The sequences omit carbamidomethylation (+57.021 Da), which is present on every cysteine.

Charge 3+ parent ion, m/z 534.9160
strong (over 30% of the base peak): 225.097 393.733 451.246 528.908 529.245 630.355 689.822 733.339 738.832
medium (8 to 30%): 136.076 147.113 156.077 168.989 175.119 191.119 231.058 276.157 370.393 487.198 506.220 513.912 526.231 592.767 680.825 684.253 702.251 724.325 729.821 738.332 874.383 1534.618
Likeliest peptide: HSSGSMDDRPSLSAR - probable, 90%
PTMs: none
Monoisotopic mass: 1601.7216 Da
Mass error: +2.8 ppm
Share of listed intensity explained: 64%
Neutral mass: 1601.726 Da
Order taken from the database: S3-D7, P10-A14
Peak identities: 175.12 [y1]; 225.10 [b2]; 393.73 [y7^2]; 451.25 [y8^2]; 487.20 [b9^2]; 528.91 [precursor-H2O^3]; 529.25 [precursor-H2O^3+i]; 630.36 [y6]; 689.82 [y13^2]; 702.25 [b7]; 733.34 [y14^2]

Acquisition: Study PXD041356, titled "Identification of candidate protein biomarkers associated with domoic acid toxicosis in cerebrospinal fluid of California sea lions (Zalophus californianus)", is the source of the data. The sample was obtained from Zalophus californianus. Proteomics of cerebrospinal fluid from stranded California sea lions to find candidate biomarkers of domoic acid toxicosis. Animals were grouped as acute toxicosis (n=8), chronic toxicosis (n=19) or no toxicosis (n=13), with 40 post-mortem CSF samples analysed label-free. Conditions of this sample: material: cerebrospinal fluid; setting: stranded animals in rehabilitation, collected post-mortem. Enzymatic digestion was performed using trypsin. The instrument used was Orbitrap Fusion Lumos.